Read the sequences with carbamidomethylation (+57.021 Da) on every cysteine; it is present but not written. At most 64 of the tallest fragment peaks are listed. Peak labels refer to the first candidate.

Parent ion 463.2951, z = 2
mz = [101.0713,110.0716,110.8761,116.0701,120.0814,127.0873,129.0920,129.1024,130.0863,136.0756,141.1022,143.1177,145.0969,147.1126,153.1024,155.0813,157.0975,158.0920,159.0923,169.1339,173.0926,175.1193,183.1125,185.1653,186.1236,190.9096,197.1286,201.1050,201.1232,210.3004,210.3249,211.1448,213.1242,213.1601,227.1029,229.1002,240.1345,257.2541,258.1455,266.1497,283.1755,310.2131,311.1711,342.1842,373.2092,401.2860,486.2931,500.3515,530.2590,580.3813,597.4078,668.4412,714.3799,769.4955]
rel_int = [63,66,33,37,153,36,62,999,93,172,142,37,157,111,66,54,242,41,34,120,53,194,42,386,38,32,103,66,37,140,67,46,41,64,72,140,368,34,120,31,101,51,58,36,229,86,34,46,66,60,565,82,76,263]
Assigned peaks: 129.1024: a2, 597.4078: y5, 185.1653: VL-CO internal, 240.1345: b3-H2O, 769.4955: y7, 157.0975: b2, 175.1193: y1, 145.0969: TA-CO internal, 258.1455: b3, 169.1339: PV-CO internal, 197.1286: PV internal, 401.2860: y3, 668.4412: y6, 213.1601: VL internal, 580.3813: y5-NH3, 311.1711: b4-H2O, 155.0813: TA-H2O internal, 173.0926: TA internal, 310.2131: PVL internal, 500.3515: y4, 183.1125: VT-H2O internal, 158.0920: y1-NH3, 201.1232: VT internal
Candidate: GVTAPVLLR (0.99)
PTMs: none; Calculated monoisotopic mass: 924.5757 Da; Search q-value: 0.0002; Observed mass: 924.576 Da; Stretches of unproven order: G1-V2

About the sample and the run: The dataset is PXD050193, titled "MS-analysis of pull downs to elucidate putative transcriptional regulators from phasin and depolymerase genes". Organism: Cupriavidus necator H16. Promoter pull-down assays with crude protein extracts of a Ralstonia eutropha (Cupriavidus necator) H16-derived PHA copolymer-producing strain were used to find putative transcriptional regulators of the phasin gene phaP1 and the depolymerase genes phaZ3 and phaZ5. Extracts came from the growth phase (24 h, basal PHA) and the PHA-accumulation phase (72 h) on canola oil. Experimental condition: strain: Re2058/pCB113 (derived from H16); material: promoter pull-down eluate from crude protein extract; medium: mineral salts medium with canola oil and urea; treatment: promoter DNA pull-down. Enzyme used for proteolysis: trypsin. Measured on Q Exactive HF. These are deconvoluted peaks, so an ion of higher charge, the precursor included, can appear at its 1+ m/z.